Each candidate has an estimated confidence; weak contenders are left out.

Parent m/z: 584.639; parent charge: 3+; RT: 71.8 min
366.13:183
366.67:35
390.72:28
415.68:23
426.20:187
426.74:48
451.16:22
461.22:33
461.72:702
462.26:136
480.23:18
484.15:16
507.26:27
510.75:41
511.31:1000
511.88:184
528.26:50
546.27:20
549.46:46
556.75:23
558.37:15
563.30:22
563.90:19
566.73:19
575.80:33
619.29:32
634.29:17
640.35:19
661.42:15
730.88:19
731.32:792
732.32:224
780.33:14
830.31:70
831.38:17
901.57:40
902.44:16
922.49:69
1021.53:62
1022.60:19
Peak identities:
366.13  y6(2+)
415.68  y7(2+)
426.20  b5(2+)
451.16  y8(2+)
461.72  b6(2+)
511.31  b7(2+)
546.27  y4-NH3
731.32  y6
732.32  y6 iso1
830.31  y7
831.38  y7 iso1
901.57  y8
902.44  y8 iso1
922.49  b6
1021.53  b7
1022.60  b7 iso1
Top hit: [TMTpro]-FEAQAAVPADWSR
Confidence: firm, 99%
Alternatives: -
PTMs: a TMTpro tag on the N-terminus
Elemental formula: C73[13C]7H119N19[15N]2O23
Theoretical neutral mass: 1750.8963 Da
Intensity explained: 79%
Cleavages seen: 3 of 12
From protein: Maleylpyruvate isomerase, mycothiol-dependent (KY5_1889, A0A291Q5Z9)
Order not shown by the fragments: F1-A5, P8-R13

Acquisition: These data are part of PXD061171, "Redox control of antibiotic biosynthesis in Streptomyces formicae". Species sampled: Streptomyces formicae. Sample conditions: material: whole-cell biomass; medium: SFM agar; time: 5 days growth. Enzymatic digestion was performed using trypsin. The mass spectrometer used was Orbitrap Eclipse, with CID as the fragmentation method. Fragment tolerance: 0.5 m/z.